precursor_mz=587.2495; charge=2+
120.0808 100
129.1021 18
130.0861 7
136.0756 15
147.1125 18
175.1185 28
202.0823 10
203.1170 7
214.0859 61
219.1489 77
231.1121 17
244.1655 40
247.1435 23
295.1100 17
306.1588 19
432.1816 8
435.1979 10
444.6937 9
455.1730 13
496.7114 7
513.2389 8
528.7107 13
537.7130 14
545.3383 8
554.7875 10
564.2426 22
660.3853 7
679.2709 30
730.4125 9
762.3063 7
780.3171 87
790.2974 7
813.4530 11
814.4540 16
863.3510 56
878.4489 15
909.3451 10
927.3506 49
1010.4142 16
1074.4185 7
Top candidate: VFM(+15.99)TDEEMR
Probability correct: 99%
Calculated mass: 1172.4842 Da
Precursor error: +0.2 ppm
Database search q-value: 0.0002
Neutral mass: 1172.484 Da
Peak identities:
120.0808 100 immonium F
129.1021 18 ?
130.0861 7 ?
136.0756 15 ?
147.1125 18 ?
175.1185 28 y1
202.0823 10 ?
203.1170 7 ?
214.0859 61 ?
219.1489 77 a2
231.1121 17 ?
244.1655 40 ?
247.1435 23 b2
295.1100 17 internal FM(+15.99)
306.1588 19 y2
432.1816 8 ?
435.1979 10 y3
444.6937 9 ?
455.1730 13 y7-H2O²⁺
496.7114 7 ?
513.2389 8 ?
528.7107 13 y8-H2O²⁺
537.7130 14 y8²⁺
545.3383 8 ?
554.7875 10 ?
564.2426 22 y4
660.3853 7 ?
679.2709 30 y5
730.4125 9 ?
762.3063 7 y6-H2O
780.3171 87 y6
790.2974 7 ?
813.4530 11 ?
814.4540 16 ?
863.3510 56 y7-CH4SO
878.4489 15 ?
909.3451 10 y7-H2O
927.3506 49 y7
1010.4142 16 ?
1074.4185 7 y8

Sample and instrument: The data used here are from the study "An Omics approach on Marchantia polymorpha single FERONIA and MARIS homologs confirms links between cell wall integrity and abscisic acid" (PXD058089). Sample source (organism): Marchantia polymorpha. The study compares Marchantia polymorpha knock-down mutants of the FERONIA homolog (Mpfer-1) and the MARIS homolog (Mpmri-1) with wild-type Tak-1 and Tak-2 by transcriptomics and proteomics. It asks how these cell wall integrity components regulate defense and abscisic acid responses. The sample: run type: fraction series; material: thallus with rhizoids; pooled conditions: Tak-1, Tak-2, Mpfer-1, Mpmri-1; extract: strong cation exchange fractionation; fraction: SCX fraction 6. Enzymatic digestion was performed using trypsin. Instrument: Q Exactive Plus, HCD.